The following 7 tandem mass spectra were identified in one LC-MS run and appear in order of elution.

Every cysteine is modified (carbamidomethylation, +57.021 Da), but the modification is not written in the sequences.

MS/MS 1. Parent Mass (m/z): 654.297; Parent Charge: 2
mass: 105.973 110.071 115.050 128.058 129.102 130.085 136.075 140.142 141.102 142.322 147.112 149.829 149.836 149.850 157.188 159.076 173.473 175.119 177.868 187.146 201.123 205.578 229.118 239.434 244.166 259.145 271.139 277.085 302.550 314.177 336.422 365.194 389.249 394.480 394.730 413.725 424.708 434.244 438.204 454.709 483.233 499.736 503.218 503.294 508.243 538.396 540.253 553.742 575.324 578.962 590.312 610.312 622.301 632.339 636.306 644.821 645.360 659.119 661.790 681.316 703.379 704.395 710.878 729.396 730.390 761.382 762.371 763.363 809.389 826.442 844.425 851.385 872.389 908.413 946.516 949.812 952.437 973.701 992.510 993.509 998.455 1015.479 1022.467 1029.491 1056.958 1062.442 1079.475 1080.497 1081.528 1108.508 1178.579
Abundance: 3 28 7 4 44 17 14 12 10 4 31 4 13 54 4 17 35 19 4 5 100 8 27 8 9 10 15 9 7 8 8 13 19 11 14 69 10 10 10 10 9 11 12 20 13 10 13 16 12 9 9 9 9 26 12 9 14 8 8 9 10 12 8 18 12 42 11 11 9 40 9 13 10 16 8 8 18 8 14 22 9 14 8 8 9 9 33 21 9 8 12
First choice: DLGNM[+15.9949]EENK[+114.0429]K, very high, 99%
Chemical formula: C51H86N16O22S
Organism: Mus musculus
Measured neutral mass: 1306.579 Da
Fragment annotation: 147.11 is y_1 +K | 389.25 is y_2 +K[+114.0429] | 503.29 is y_3 +N | 632.34 is y_4 +E | 761.38 is y_5 +E | 908.41 is y_6 +M[+15.9949] | 454.71 is y_6^2 | 1022.47 is y_7 +N | 1079.48 is y_8 +G | 540.25 is y_8^2 | 229.12 is b_2 +DL | 129.10 is y_1-H2O | 130.09 is y_1-NH3 | 503.22 is y_7-NH3^2 | 1015.48 is y_8-CH4SO | 1062.44 is y_8-NH3 | 508.24 is y_8-CH4SO^2 | 201.12 is a_2 | 622.30 is p-CH4SO^2

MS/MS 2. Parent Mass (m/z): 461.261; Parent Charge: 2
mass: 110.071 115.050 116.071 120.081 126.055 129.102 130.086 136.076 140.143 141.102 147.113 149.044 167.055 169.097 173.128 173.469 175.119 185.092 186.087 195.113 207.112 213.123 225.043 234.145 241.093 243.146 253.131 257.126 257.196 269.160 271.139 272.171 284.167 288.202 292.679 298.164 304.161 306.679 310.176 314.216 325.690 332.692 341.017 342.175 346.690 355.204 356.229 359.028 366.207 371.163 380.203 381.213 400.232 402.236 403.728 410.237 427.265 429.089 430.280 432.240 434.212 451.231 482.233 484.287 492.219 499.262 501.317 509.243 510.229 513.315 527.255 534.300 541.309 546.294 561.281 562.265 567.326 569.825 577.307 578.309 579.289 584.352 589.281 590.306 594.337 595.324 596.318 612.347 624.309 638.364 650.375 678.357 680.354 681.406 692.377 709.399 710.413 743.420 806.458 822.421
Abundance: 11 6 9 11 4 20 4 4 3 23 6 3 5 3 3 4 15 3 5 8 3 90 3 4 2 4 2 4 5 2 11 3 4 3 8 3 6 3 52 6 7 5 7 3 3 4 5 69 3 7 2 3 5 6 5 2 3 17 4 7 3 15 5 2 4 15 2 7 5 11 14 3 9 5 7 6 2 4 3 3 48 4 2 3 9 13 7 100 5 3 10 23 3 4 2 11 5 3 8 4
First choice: LK[+114.0429]GQAPPP, very high, 98%
Chemical formula: C41H68N12O12
Organism: Mus musculus
Measured neutral mass: 920.507 Da
Fragment annotation: 116.07 is y_1 +P | 213.12 is y_2 +P | 310.18 is y_3 +P | 381.21 is y_4 +A | 356.23 is b_2 +LK[+114.0429] | 541.31 is b_4 +GQ | 612.35 is b_5 +A | 306.68 is b_5^2 | 709.40 is b_6 +P | 355.20 is b_6^2 | 806.46 is b_7 +P | 403.73 is b_7^2 | 195.11 is y_2-H2O | 594.34 is b_5-H2O | 595.32 is b_5-NH3 | 298.16 is b_5-NH3^2 | 692.38 is b_6-NH3 | 346.69 is b_6-NH3^2 | 513.32 is a_4 | 584.35 is a_5 | 681.41 is a_6 | 257.13 is GQA internal | 499.26 is K[+114.0429]GQA internal

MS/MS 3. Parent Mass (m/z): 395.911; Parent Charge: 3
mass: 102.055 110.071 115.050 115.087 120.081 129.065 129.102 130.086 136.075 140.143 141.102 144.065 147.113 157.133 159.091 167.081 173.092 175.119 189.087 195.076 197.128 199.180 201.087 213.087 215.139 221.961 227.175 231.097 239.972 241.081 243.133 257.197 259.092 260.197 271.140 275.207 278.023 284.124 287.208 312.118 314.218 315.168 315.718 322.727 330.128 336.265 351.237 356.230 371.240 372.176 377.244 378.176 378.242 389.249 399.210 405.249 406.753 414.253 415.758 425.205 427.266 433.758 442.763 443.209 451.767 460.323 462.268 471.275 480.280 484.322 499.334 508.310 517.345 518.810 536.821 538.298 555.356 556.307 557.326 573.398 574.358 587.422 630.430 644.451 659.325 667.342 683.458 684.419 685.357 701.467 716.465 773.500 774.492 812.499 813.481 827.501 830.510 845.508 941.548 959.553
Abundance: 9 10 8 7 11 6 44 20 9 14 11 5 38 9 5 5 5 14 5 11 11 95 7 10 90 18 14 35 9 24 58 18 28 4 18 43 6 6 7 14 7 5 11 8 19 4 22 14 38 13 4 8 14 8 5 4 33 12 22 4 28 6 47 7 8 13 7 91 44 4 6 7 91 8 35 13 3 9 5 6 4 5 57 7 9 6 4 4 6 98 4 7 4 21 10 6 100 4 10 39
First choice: LLEEALK[+114.0429]KK, high, 90%; or LLEEALKK[+114.0429]K, very low, 5%
The fragments leave the site open.
Chemical formula: C53H96N14O16
Organism: Mus musculus
Measured neutral mass: 1184.711 Da
Fragment annotation, taking the likeliest candidate: 147.11 is y_1 +K | 275.21 is y_2 +K | 517.35 is y_3 +K[+114.0429] | 630.43 is y_4 +L | 315.72 is y_4^2 | 701.47 is y_5 +A | 351.24 is y_5^2 | 830.51 is y_6 +E | 415.76 is y_6^2 | 959.55 is y_7 +E | 480.28 is y_7^2 | 536.82 is y_8^2 +L | 227.18 is b_2 +LL | 129.10 is y_1-H2O | 130.09 is y_1-NH3 | 257.20 is y_2-H2O | 499.33 is y_3-H2O | 812.50 is y_6-H2O | 813.48 is y_6-NH3 | 406.75 is y_6-H2O^2 | 941.55 is y_7-H2O | 471.28 is y_7-H2O^2 | 199.18 is a_2 | 173.09 is EA-CO internal | 201.09 is EA internal | 215.14 is LE-CO internal | 231.10 is EE-CO internal | 241.08 is EE-H2O internal | 243.13 is LE internal | 259.09 is EE internal | 312.12 is EEA-H2O internal | 330.13 is EEA internal | 356.23 is LK[+114.0429] internal | 371.24 is K[+114.0429]K internal | 372.18 is LEE internal | 427.27 is ALK[+114.0429] internal | 484.32 is LK[+114.0429]K internal | 556.31 is EALK[+114.0429] internal | 102.06 is immonium E

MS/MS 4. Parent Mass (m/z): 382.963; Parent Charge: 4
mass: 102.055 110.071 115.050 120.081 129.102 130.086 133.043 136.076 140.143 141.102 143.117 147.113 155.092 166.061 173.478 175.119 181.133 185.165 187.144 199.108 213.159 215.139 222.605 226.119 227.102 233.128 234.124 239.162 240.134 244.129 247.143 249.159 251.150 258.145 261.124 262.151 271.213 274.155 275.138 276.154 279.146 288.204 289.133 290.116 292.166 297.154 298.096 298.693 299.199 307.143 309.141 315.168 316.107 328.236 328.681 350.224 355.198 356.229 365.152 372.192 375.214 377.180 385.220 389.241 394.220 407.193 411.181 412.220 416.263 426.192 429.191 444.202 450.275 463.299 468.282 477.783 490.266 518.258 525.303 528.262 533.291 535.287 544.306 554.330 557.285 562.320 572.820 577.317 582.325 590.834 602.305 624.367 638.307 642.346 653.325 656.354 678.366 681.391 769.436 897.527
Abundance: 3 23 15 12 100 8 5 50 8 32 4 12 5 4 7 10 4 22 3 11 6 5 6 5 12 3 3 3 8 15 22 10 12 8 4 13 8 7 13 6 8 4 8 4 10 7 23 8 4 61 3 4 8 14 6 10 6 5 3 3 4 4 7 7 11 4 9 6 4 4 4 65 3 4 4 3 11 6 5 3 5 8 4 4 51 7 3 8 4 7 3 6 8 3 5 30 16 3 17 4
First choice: KYPEK[+114.0429]LVIHCK, high, 95%
Chemical formula: C69H113N19O18S
Organism: Mus musculus
Measured neutral mass: 1527.823 Da
Fragment annotation: 147.11 is y_1 +K | 307.14 is y_2 +C | 444.20 is y_3 +H | 222.61 is y_3^2 | 557.29 is y_4 +I | 279.15 is y_4^2 | 656.35 is y_5 +V | 328.68 is y_5^2 | 769.44 is y_6 +L | 385.22 is y_6^2 | 292.17 is b_2 +KY | 518.26 is b_4 +PE | 129.10 is y_1-H2O | 130.09 is y_1-NH3 | 289.13 is y_2-H2O | 290.12 is y_2-NH3 | 426.19 is y_3-H2O | 274.16 is b_2-H2O | 275.14 is b_2-NH3 | 372.19 is b_3-NH3 | 490.27 is a_4 | 411.18 is IHC internal | 463.30 is LVIH internal | 582.33 is PEK[+114.0429]L internal | 681.39 is PEK[+114.0429]LV internal | 102.06 is immonium E | 110.07 is immonium H | 133.04 is immonium C(cam) | 136.08 is immonium Y

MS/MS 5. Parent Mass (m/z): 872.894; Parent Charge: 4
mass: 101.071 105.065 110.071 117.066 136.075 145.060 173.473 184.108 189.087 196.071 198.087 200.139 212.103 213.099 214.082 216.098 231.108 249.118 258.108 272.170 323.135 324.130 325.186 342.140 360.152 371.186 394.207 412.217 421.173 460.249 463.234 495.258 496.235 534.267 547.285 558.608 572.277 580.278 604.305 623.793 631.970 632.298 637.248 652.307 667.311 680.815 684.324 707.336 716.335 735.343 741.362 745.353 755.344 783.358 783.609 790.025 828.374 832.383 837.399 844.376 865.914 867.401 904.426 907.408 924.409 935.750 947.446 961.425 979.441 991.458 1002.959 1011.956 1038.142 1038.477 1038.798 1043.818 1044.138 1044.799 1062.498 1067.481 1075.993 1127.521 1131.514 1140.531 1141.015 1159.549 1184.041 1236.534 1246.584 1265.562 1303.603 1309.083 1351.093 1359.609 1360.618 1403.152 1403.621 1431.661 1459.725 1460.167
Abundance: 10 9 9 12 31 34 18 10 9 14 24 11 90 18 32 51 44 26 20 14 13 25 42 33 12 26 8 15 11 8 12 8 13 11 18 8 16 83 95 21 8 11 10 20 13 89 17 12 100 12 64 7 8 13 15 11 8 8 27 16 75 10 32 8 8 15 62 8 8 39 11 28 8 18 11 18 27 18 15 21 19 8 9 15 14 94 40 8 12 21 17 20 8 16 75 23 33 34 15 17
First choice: GSSQPNLSTSYSEQEYGK[+114.0429]AGGSPASYHGSTSPR, very high, 99%
Chemical formula: C145H218N44O57
Organism: Mus musculus
Measured neutral mass: 3487.547 Da
Fragment annotation: 272.17 is y_2 +PR | 460.25 is y_4 +TS | 547.29 is y_5 +S | 604.31 is y_6 +G | 741.36 is y_7 +H | 371.19 is y_7^2 | 904.43 is y_8 +Y | 991.46 is y_9 +S | 496.24 is y_9^2 | 1062.50 is y_10 +A | 1159.55 is y_11 +P | 580.28 is y_11^2 | 1246.58 is y_12 +S | 623.79 is y_12^2 | 1303.60 is y_13 +G | 652.31 is y_13^2 | 1360.62 is y_14 +G | 680.82 is y_14^2 | 1431.66 is y_15 +A | 716.34 is y_15^2 | 837.40 is y_16^2 +K[+114.0429] | 558.61 is y_16^3 | 865.91 is y_17^2 +G | 947.45 is y_18^2 +Y | 631.97 is y_18^3 | 1011.96 is y_19^2 +E | 1075.99 is y_20^2 +Q | 1140.53 is y_21^2 +E | 1184.04 is y_22^2 +S | 1265.56 is y_23^2 +Y | 1309.08 is y_24^2 +S | 1359.61 is y_25^2 +T | 935.75 is y_26^3 +S | 1043.82 is y_29^3 +PNL | 145.06 is b_2 +GS | 360.15 is b_4 +SQ | 684.32 is b_7 +PNL | 1044.14 is b_30^3 | 707.34 is y_15-H2O^2 | 1002.96 is y_19-H2O^2 | 1067.48 is y_20-NH3^2 | 1131.51 is y_21-H2O^2 | 1351.09 is y_25-NH3^2 | 214.08 is b_3-H2O | 342.14 is b_4-H2O | 667.31 is b_7-NH3 | 117.07 is a_2 | 184.11 is PN-CO internal | 189.09 is ST internal | 198.09 is SQ-H2O internal | 212.10 is PN internal | 216.10 is SQ internal | 258.11 is EQ internal | 325.19 is PNL internal | 412.22 is PNLS internal | 421.17 is QEY internal | 534.27 is YGK[+114.0429]A internal | 101.07 is immonium Q | 110.07 is immonium H | 136.08 is immonium Y

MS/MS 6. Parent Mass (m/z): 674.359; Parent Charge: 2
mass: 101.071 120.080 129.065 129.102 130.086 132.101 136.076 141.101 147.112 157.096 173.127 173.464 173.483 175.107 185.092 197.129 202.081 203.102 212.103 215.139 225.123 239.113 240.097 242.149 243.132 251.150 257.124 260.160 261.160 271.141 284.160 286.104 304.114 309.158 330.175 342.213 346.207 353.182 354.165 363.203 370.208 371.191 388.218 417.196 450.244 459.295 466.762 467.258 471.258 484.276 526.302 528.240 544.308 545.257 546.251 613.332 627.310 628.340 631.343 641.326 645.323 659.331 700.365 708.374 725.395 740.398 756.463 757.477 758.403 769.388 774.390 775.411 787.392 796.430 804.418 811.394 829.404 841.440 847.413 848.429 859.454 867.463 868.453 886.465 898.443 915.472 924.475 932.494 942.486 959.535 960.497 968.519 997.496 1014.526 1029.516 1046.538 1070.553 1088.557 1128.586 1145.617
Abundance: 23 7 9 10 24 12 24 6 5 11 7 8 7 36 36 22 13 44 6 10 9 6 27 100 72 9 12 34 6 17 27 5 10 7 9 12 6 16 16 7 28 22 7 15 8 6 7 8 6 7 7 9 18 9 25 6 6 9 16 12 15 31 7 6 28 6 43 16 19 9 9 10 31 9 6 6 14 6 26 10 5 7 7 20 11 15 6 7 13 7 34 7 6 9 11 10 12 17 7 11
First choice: TTVK[+114.0429]SSELQQL, very high, 99%
Chemical formula: C56H98N16O22
Organism: Mus musculus
Measured neutral mass: 1346.703 Da
Fragment annotation: 132.10 is y_1 +L | 260.16 is y_2 +Q | 388.22 is y_3 +Q | 1046.54 is y_8 | 1145.62 is y_9 +V | 203.10 is b_2 +TT | 544.31 is b_4 +VK[+114.0429] | 631.34 is b_5 +S | 847.41 is b_7 +SE | 960.50 is b_8 +L | 1088.56 is b_9 +Q | 242.15 is y_2-H2O | 243.13 is y_2-NH3 | 370.21 is y_3-H2O | 371.19 is y_3-NH3 | 484.28 is y_4-NH3 | 1029.52 is y_8-NH3 | 1128.59 is y_9-NH3 | 185.09 is b_2-H2O | 284.16 is b_3-H2O | 526.30 is b_4-H2O | 613.33 is b_5-H2O | 700.37 is b_6-H2O | 829.40 is b_7-H2O | 942.49 is b_8-H2O | 1070.55 is b_9-H2O | 175.11 is a_2 | 286.10 is SSE-H2O internal | 304.11 is SSE internal | 417.20 is SSEL internal | 546.25 is K[+114.0429]SSE internal | 101.07 is immonium Q

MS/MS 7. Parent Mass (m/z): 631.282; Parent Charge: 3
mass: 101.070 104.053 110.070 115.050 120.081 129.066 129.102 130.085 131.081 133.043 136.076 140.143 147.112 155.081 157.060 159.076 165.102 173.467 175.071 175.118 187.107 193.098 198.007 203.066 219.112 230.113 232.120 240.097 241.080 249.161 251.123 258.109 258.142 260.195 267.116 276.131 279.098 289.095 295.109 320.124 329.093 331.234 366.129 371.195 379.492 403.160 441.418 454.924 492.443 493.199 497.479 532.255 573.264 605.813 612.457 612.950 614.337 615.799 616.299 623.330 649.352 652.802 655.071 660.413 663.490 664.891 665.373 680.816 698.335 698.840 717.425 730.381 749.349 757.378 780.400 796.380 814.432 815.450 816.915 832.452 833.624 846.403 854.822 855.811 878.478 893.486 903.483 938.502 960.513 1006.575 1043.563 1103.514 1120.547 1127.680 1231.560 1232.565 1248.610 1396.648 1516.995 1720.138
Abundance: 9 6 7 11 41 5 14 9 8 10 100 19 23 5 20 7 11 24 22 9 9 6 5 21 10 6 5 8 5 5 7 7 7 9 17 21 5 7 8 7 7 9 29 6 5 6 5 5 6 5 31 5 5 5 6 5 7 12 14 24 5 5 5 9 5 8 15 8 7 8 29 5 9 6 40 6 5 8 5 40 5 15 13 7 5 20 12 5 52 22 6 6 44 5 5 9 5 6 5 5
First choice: SDYMFQCGADGSK[+114.0429]ALK, very high, 99%
Chemical formula: C79H122N22O28S2
Measured neutral mass: 1890.824 Da
Fragment annotation: 147.11 is y_1 +K | 260.20 is y_2 +L | 331.23 is y_3 +A | 660.41 is y_5 +SK[+114.0429] | 717.43 is y_6 +G | 832.45 is y_7 +D | 903.48 is y_8 +A | 960.51 is y_9 +G | 1120.55 is y_10 +C | 1248.61 is y_11 +Q | 698.34 is y_12^2 +F | 203.07 is b_2 +SD | 366.13 is b_3 +Y | 129.10 is y_1-H2O | 130.09 is y_1-NH3 | 814.43 is y_7-H2O | 1103.51 is y_10-NH3 | 1231.56 is y_11-NH3 | 615.80 is y_11-H2O^2 | 616.30 is y_11-NH3^2 | 175.07 is a_2 | 129.07 is GA internal | 267.12 is YM-CO internal | 279.10 is DY internal | 289.10 is QC internal | 295.11 is YM internal | 101.07 is immonium Q | 104.05 is immonium M | 120.08 is immonium F | 133.04 is immonium C(cam) | 136.08 is immonium Y | 698.84 is y_12^2 iso1

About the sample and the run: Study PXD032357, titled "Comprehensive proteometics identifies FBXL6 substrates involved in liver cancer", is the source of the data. The origin of the sample is Mus musculus. The study asks how FBXL6 overexpression in hepatocytes drives hepatocellular carcinoma by profiling ubiquitinated proteins. Liver tissues were compared: normal liver, tumour-adjacent tissue and HCC tumours from Fbxl6 LSL;Alb-Cre and Alb-Cre mice, with two replicates per tissue group. Conditions of this sample: material: liver tissue; health: hepatocellular carcinoma. The sample was digested using trypsin. Fragment spectra were generated by HCD and measured on Orbitrap Fusion.